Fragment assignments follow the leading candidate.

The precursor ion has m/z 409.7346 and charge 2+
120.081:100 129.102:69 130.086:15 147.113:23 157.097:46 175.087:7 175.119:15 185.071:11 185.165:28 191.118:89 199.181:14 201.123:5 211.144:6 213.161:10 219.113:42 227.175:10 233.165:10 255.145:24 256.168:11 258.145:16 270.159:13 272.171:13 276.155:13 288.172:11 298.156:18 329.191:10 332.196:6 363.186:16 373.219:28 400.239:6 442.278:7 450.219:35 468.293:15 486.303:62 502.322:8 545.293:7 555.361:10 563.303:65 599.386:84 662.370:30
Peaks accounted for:
147.11	y1 +K
276.16	y2 +E
363.19	y3 +S
450.22	y4 +S
563.30	y5 +L
662.37	y6 +V
157.10	b1 +[Carbamyl]-L
256.17	b2 +V
130.09	y1-NH3
258.15	y2-H2O
545.29	y5-H2O
129.10	a1
Possible identities:
* [Carbamyl]-LVLSSEK	90%
PTMs: carbamylation on the N-terminus; Molecular formula: C35H63N9O13; Calculated monoisotopic mass: 817.4545 Da; Error: +0.1 ppm; Intensity explained: 34%; Backbone bonds with an ion: 6 of 6; Measured neutral mass: 817.455 Da

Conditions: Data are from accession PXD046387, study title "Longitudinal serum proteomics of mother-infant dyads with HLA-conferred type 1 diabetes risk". Taxonomy: Homo sapiens. Serum proteomes were profiled longitudinally in mother-infant dyads with HLA-conferred type 1 diabetes susceptibility, where infants were weaned to extensively hydrolyzed or regular infant formula. Maternal samples were taken in pregnancy, at delivery and postpartum, and infant samples from cord blood onward, to study feeding effects, dyad correlations and perinatal and age-related changes. Sample conditions: material: cord blood serum; clinical group: HLA-conferred type 1 diabetes risk; time: birth. The protease here was trypsin. The mass spectrometer used was Q Exactive HF, with HCD as the fragmentation method.